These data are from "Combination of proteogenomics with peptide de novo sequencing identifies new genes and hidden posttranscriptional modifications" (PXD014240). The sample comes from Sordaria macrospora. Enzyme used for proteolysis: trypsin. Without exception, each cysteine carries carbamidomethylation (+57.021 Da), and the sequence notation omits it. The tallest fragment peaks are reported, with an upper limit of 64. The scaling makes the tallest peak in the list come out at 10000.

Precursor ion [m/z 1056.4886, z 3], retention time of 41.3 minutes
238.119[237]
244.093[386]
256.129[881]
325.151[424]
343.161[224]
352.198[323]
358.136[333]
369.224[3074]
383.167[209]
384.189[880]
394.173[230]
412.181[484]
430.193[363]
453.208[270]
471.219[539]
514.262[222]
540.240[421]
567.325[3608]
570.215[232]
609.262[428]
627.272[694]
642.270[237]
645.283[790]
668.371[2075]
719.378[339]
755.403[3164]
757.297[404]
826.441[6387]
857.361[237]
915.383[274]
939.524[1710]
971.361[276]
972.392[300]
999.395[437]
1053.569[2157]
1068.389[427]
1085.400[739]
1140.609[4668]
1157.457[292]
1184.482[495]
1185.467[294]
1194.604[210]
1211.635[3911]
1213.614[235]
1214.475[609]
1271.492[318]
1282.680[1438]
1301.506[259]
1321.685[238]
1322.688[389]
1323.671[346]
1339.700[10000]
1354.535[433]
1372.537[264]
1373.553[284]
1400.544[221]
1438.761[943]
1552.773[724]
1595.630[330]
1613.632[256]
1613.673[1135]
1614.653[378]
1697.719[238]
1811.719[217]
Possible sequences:
1. SQPASSSPDDNQSANENVGAASNIASTPTPPR (firm, 99%)
PTMs: none
Chemical formula: C127H203N41O54
Calculated mass: 3166.4399 Da
Share of listed intensity explained: 81%
Backbone bonds with an ion: 17 of 31
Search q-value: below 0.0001
From protein: HORMA domain-containing protein (SMACR_09019, A0A8S9A394)
Protein positions: 126-157
Organism: Sordaria macrospora
Order not fixed by the main ion series: S1-A4, P8-D9, N11-N17, P28-T29, P30-R32
What each peak is:
| m/z | ion |
|---|---|
| 369.22 | y3 |
| 567.33 | y5 |
| 668.37 | y6 |
| 755.40 | y7 |
| 826.44 | y8 |
| 939.52 | y9 |
| 1053.57 | y10 |
| 1140.61 | y11 |
| 1211.64 | y12 |
| 1282.68 | y13 |
| 1339.70 | y14 |
| 1438.76 | y15 |
| 384.19 | b4 |
| 471.22 | b5 |
| 645.28 | b7 |
| 857.36 | b9 |
| 972.39 | b10 |
| 352.20 | y3-NH3 |
| 1194.60 | y12-NH3 |
| 1321.69 | y14-H2O |
| 453.21 | b5-H2O |
| 540.24 | b6-H2O |
| 627.27 | b7-H2O |
| 1354.54 | b14-H2O |
| 1811.72 | b18-NH3 |
| 238.12 | internal-PAS-H2O |
| 244.09 | internal-NE |
| 256.13 | internal-PAS |
| 325.15 | internal-ENV-H2O |
| 343.16 | internal-ENV |
| 358.14 | internal-DNQ |
| 430.19 | internal-PASSS |
| 570.22 | internal-PDDNQ |